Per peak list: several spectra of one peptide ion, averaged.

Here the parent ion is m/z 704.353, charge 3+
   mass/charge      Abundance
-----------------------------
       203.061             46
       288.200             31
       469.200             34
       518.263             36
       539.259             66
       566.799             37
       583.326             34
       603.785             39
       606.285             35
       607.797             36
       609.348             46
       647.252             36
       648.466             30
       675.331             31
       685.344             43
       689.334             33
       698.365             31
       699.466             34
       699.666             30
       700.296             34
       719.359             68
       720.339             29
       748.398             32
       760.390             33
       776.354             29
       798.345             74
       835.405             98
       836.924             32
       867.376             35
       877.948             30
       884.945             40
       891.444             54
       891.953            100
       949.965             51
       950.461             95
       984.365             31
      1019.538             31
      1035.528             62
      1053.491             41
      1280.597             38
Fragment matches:
- 203.061: a2
- 606.285: y5
- 609.348: y11^2
- 698.365: parent-H2O^3
- 719.359: y6
- 891.444: y16^2
- 891.953: y16^2 isotope
Interpretation: DDVPQNQPSLGQIIAQEMK (prob. 60%)

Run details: The sample was taken from Zea mays. Fragmentation mode: CID.